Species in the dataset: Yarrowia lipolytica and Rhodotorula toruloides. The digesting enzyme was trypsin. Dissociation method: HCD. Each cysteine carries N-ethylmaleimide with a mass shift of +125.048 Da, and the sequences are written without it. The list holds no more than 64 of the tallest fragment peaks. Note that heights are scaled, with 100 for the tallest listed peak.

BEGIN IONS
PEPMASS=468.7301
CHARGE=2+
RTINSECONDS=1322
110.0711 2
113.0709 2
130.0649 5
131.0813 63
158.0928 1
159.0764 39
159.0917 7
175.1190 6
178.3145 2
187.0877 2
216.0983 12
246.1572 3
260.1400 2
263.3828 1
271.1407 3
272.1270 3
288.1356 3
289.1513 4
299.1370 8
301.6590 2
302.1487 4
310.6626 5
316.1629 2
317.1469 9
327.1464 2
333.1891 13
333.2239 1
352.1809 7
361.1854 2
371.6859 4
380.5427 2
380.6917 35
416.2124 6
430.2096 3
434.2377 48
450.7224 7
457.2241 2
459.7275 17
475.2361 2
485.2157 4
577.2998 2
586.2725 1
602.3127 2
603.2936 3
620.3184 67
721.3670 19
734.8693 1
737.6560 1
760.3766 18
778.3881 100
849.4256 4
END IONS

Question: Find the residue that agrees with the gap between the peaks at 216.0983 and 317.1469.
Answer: The gap is 101.0486, which matches threonine (T), residue mass 101.0477.

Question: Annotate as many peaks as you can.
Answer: 175.1190 -> y1 | 246.1572 -> y2 | 333.1891 -> y3 | 434.2377 -> y4 | 620.3184 -> y5 | 310.6626 -> y5^2 | 721.3670 -> y6 | 361.1854 -> y6^2 | 778.3881 -> y7 | 849.4256 -> y8 | 159.0764 -> b2 | 216.0983 -> b3 | 317.1469 -> b4 | 158.0928 -> y1-NH3 | 316.1629 -> y3-NH3 | 602.3127 -> y5-H2O | 603.2936 -> y5-NH3 | 301.6590 -> y5-H2O^2 | 302.1487 -> y5-NH3^2 | 352.1809 -> y6-H2O^2 | 760.3766 -> y7-H2O | 380.6917 -> y7-H2O^2 | 416.2124 -> y8-H2O^2 | 299.1370 -> b4-H2O | 485.2157 -> b5-H2O | 131.0813 -> a2 | 289.1513 -> a4 | 459.7275 -> parent-H2O^2 | 260.1400 -> int(TW-CO) | 288.1356 -> int(TW) | 159.0917 -> W immonium

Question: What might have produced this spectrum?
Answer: SAGTWTSAR
Estimated confidence: 99%

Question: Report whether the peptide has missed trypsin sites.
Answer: None present.

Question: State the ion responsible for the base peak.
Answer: m/z 778.3881 represents y7, namely the last 7 residues (GTWTSAR), charge 1+.

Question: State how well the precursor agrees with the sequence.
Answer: m/z (calc) = 468.7303; error = -0.5 ppm.

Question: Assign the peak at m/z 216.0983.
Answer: m/z 216.0983 is identified as b3, representing the first 3 residues (SAG), charge 1+.